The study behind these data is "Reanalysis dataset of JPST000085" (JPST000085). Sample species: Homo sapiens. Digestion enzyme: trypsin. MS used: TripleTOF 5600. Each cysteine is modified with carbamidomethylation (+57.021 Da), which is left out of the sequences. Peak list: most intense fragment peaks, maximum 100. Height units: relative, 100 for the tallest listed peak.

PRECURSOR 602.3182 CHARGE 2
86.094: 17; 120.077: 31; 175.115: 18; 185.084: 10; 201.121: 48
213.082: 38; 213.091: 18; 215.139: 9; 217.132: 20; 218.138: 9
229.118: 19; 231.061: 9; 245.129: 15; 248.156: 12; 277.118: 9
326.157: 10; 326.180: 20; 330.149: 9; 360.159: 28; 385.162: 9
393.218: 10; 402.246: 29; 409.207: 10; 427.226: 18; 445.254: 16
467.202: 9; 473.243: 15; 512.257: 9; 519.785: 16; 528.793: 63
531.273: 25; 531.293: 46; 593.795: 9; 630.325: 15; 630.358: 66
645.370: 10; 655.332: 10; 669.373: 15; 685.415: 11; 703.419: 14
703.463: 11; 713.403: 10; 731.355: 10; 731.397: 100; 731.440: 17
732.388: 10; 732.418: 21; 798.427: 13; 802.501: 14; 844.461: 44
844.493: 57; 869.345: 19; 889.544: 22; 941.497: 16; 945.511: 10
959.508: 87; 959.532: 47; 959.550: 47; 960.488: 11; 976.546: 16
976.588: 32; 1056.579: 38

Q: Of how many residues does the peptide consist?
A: Peptide length = 10 residues.

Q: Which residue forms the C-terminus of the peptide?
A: Arginine, i.e. R.

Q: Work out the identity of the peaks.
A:
y6 731.397
y8 959.508
y5 630.358
y9^2 528.793
y7 844.493
y4 531.293
y9 1056.579
y3 402.246
b3 360.159
a2 217.132
internal DL 229.118
L/I immonium 86.094
y9-H2O^2 519.785
y8-H2O 941.497
b2 245.129
b4 473.243
y6-H2O 713.403
internal PDLTVE 655.332
internal LT 215.139

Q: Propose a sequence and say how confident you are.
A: FPDLTVELNR (confidence 99%)